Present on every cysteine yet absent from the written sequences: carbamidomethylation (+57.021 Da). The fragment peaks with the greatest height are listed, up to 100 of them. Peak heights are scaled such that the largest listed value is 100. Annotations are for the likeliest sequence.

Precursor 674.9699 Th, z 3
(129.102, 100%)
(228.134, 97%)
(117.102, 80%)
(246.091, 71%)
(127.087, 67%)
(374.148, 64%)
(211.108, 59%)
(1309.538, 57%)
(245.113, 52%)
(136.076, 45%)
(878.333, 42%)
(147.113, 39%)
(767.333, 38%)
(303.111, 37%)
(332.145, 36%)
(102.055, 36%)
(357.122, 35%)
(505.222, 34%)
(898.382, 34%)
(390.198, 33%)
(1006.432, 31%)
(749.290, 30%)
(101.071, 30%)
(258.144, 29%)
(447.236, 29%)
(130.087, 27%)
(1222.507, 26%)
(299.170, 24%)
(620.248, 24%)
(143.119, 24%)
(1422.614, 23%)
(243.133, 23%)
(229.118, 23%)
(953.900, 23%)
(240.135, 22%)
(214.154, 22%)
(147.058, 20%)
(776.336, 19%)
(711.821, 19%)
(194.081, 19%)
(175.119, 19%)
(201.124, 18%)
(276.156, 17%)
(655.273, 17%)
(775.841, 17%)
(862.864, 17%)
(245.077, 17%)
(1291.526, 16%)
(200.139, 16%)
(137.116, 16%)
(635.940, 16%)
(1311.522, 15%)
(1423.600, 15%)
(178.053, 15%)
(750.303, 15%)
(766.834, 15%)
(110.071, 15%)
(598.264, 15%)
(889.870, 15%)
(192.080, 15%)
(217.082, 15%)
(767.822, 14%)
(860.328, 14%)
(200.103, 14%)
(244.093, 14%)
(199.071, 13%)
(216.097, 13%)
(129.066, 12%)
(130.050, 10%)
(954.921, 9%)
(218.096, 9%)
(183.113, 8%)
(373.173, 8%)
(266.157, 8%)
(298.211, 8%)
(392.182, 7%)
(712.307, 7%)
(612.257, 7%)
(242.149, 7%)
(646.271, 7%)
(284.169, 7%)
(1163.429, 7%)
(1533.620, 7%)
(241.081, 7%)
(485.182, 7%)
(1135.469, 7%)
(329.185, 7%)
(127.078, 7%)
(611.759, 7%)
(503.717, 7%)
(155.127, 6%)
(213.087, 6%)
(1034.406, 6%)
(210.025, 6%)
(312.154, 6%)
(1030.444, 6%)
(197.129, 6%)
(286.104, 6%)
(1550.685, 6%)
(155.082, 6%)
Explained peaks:
147.113 → y1 +K
276.156 → y2 +E
390.198 → y3 +N
505.222 → y4 +D
620.248 → y5 +D
749.290 → y6 +E
878.333 → y7 +E
1006.432 → y8 +K
503.717 → y8 2+
1135.469 → y9 +E
1222.507 → y10 +S
611.759 → y10 2+
1309.538 → y11 +S
655.273 → y11 2+
1422.614 → y12 +I
711.821 → y12 2+
1550.685 → y13 +Q
775.841 → y13 2+
129.102 → y1-H2O
130.087 → y1-NH3
258.144 → y2-H2O
373.173 → y3-NH3
860.328 → y7-H2O
1291.526 → y11-H2O
646.271 → y11-H2O 2+
766.834 → y13-H2O 2+
767.333 → y13-NH3 2+
101.071 → imm Q
102.055 → imm E
612.257 → y10 2+ M+1
Peptide matches: {"(carb)-VQAMQISSEKEEDDNEK": "very strong, 99%"}
Explained intensity: 35% | Backbone bonds with an ion: 13 of 16 | Neutral mass: 2021.888 Da | Order not shown by the fragments: V1-M4

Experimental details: Species of origin: Homo sapiens. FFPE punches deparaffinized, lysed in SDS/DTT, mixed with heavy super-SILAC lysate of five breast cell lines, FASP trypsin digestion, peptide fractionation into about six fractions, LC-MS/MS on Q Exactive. Sample conditions: material: breast tumour tissue (FFPE) spiked with super-SILAC mix. The proteins underwent trypsin digestion. Fragmentation used: HCD.